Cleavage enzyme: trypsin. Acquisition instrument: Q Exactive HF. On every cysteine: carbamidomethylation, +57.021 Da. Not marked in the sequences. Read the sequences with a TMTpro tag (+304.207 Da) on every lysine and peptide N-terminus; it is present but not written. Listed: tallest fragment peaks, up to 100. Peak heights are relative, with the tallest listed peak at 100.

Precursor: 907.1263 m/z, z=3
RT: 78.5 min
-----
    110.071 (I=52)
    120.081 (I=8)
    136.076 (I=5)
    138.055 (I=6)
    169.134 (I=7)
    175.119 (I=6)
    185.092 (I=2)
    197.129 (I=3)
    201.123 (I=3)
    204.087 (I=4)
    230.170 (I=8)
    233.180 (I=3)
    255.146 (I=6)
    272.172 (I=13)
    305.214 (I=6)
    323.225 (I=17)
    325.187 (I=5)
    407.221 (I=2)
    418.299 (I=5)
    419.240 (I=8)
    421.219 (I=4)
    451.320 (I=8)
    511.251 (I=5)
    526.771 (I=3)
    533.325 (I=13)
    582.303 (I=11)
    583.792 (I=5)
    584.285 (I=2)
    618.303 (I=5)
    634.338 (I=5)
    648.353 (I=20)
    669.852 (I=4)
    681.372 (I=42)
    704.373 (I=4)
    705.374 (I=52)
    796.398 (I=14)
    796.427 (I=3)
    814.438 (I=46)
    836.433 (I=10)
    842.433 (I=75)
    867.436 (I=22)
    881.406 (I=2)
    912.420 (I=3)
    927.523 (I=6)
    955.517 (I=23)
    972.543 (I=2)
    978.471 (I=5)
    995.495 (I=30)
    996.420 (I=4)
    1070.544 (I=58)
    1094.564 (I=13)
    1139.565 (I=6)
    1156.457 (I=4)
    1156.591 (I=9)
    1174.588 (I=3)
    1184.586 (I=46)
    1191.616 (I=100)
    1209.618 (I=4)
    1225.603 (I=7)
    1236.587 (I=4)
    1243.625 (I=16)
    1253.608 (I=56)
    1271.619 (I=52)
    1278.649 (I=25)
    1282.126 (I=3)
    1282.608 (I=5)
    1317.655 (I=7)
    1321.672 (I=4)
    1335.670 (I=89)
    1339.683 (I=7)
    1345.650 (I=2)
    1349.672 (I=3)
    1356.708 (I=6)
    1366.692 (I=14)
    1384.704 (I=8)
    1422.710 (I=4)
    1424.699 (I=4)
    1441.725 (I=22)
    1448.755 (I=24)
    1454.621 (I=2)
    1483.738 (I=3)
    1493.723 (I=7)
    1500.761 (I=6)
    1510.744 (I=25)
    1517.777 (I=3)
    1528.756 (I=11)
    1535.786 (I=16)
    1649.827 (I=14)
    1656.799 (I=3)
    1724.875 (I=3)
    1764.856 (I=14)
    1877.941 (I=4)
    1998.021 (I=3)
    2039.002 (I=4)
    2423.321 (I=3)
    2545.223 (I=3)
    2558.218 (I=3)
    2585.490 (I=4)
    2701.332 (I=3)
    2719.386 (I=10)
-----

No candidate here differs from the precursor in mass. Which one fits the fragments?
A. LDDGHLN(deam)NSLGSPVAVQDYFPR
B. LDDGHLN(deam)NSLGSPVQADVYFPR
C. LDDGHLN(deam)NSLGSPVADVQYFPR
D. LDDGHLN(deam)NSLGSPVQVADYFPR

B, peptide LDDGHLN(deam)NSLGSPVQADVYFPR.

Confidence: 0.99
Fragment annotation:
ion	m/z
imm(H)	110.071
imm(F)	120.081
imm(Y)	136.076
internal PV-CO	169.134
y1	175.119
internal SP	185.092
internal PV	197.129
internal SL	201.123
y2-NH3	255.146
y2	272.172
whole tag	305.214
internal PVQ	325.187
b1	418.299
y3	419.240
internal PVQAD	511.251
b7-H2O²⁺	526.771
b2	533.325
y4	582.303
b8-H2O²⁺	583.792
b8-NH3²⁺	584.285
b3	648.353
y5	681.372
b4	705.374
y6	796.398
a5	814.438
b5	842.433
y7	867.436
a6	927.523
b6	955.517
y8-NH3	978.471
y8	995.495
b7	1070.544
y9	1094.564
a8	1156.591
y10-NH3	1174.588
b8	1184.586
y10	1191.616
a9	1243.625
b9-H2O	1253.608
b9	1271.619
y11	1278.649
y12-H2O	1317.655
y12	1335.670
a10	1356.708
b10-H2O	1366.692
b10	1384.704
b11-NH3	1424.699
b11	1441.725
y13	1448.755
a12	1500.761
b12-H2O	1510.744
y14-H2O	1517.777
b12	1528.756
y14	1535.786
y15	1649.827
b14	1724.875
y16	1764.856
y17	1877.941
b17	2039.002